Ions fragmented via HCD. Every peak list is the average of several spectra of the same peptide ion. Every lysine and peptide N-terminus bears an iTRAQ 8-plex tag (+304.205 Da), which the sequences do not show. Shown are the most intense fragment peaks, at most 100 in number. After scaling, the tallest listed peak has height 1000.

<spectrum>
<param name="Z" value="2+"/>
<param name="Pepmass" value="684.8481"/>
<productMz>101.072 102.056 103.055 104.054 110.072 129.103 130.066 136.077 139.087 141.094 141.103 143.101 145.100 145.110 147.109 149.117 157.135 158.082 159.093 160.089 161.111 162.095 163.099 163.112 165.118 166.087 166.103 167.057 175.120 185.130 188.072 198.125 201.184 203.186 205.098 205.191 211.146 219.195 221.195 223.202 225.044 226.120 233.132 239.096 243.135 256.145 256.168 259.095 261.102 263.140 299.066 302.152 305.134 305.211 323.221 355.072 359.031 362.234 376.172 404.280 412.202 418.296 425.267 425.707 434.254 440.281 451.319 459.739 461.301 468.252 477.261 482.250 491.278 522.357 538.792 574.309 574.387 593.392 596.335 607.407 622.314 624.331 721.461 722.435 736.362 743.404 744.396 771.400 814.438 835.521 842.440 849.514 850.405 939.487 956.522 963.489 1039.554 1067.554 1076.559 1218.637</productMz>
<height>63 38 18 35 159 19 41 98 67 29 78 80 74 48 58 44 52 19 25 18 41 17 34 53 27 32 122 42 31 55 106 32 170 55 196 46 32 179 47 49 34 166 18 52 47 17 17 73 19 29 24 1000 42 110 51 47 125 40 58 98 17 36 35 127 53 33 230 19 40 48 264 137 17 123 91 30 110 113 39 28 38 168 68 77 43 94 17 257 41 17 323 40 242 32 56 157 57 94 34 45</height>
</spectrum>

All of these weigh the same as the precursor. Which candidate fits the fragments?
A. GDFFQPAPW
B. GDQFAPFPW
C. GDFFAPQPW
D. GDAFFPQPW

Answer: C (GDFFAPQPW).

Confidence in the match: almost certain, 99%
Annotation: 101.072 [Q immonium]; 159.093 [W immonium]; 205.098 [y1]; 302.152 [y2]; 305.211 [cleaved tag]; 362.234 [b1]; 412.202 [y3-H2O]; 477.261 [b2]; 596.335 [a3]; 624.331 [b3]; 743.404 [a4]; 744.396 [a4 13C]; 771.400 [b4]; 814.438 [a5]; 842.440 [b5]; 939.487 [b6]; 1039.554 [a7]; 1067.554 [b7]